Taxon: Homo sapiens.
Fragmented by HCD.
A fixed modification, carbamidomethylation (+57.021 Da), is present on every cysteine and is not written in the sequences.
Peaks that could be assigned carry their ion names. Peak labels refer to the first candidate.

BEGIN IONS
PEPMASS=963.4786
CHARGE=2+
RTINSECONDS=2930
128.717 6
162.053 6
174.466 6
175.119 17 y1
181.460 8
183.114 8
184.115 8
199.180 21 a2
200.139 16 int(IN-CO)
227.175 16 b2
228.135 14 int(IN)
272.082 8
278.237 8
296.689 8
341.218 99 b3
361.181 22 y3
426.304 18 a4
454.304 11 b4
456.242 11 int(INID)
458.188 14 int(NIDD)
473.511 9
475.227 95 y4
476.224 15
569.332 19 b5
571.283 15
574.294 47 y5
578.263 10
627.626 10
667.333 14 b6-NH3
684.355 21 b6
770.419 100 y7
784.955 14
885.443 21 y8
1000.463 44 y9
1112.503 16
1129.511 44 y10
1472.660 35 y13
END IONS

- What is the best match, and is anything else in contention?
  LINIDDLEDDPVVNGER (confident)

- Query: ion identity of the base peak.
  m/z 770.419 is labelled y7, which refers to the last 7 residues (PVVNGER), charge 1+.

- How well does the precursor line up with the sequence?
  Expected m/z 963.4762; deviation +2.5 ppm.